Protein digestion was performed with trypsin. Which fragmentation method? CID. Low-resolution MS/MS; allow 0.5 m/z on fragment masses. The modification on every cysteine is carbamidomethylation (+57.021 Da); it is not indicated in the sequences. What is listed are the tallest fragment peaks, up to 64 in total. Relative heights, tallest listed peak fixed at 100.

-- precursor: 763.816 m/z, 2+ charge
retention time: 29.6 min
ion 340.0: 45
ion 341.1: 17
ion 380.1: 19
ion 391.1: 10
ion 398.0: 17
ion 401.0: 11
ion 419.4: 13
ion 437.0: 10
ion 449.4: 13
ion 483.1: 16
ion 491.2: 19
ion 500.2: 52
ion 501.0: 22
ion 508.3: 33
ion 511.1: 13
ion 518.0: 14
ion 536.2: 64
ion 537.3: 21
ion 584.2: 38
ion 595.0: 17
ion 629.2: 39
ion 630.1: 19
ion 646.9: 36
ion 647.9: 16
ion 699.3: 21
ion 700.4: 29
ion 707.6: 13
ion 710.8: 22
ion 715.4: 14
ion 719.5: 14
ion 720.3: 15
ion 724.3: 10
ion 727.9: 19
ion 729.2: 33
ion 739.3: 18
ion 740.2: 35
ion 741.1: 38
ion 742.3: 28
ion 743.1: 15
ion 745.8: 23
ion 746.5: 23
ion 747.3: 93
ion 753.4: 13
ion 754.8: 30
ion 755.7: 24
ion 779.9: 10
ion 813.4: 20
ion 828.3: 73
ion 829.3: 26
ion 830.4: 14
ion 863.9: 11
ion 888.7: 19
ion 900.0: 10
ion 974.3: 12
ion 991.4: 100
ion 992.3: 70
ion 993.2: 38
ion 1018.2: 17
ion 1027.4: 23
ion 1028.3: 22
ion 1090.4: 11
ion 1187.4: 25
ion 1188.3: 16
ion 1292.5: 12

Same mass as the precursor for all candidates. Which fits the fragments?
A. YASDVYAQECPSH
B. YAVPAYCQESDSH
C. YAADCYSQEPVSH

(A)
Matches among the b and y ions: 13 for A, 2 for B and 2 for C.

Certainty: very strong, 99%
Marked peaks:
* 340.0 = y3
* 437.0 = b4
* 500.2 = y4
* 501.0 = y4 isotope
* 536.2 = b5
* 537.3 = b5 isotope
* 629.2 = y5
* 630.1 = y5 isotope
* 646.9 = y11++
* 699.3 = b6
* 739.3 = y6-H2O
* 740.2 = y6-NH3
* 754.8 = precursor-H2O++
* 828.3 = y7
* 829.3 = y7 isotope
* 974.3 = y8-NH3
* 991.4 = y8
* 992.3 = y8 isotope
* 1027.4 = b9
* 1090.4 = y9
* 1187.4 = b10
* 1188.3 = b10 isotope
* 1292.5 = y11